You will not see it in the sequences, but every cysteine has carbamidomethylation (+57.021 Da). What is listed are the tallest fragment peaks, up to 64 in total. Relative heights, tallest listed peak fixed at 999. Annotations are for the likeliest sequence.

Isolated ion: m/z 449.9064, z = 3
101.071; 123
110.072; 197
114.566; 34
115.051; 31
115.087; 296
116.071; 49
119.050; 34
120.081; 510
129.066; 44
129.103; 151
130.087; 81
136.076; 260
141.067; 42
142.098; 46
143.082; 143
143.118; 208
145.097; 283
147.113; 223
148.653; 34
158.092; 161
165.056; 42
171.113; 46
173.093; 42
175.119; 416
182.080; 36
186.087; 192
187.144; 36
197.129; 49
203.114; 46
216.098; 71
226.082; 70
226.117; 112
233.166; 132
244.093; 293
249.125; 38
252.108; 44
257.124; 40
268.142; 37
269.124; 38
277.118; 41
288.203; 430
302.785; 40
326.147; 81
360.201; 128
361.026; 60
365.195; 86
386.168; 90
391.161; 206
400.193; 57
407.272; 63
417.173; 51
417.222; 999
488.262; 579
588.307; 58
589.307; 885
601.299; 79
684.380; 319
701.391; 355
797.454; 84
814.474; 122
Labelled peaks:
101.071: Q immonium
115.051: internal GG
115.087: a2
120.081: F immonium
129.066: internal AG
143.082: b2
145.097: internal TA-CO
158.092: y1-NH3
173.093: internal TA
175.119: y1
186.087: internal AN
216.098: internal NE-CO
226.082: internal NE-H2O
244.093: internal NE
249.125: internal EF-CO
257.124: b3
277.118: internal EF
360.201: y3
386.168: b4
391.161: internal NEF
400.193: y4-NH3
417.222: y4
488.262: y5
589.307: y6
684.380: y7-H2O
Suggested sequence: AANEFLLTAGGQR (prob. 0.99)
Modified residues: none | Mass error: +2.3 ppm | Matched intensity: 63% | Bond coverage: 8 of 12 | Order not fixed by the main ion series: F5-L7, G11-Q12

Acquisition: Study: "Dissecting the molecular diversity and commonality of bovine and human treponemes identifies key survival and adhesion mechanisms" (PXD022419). Sample conditions: organism: Treponema pedis; material: cell pellet. Digestion of the proteins employed trypsin. Mass spectrometer used: Q Exactive.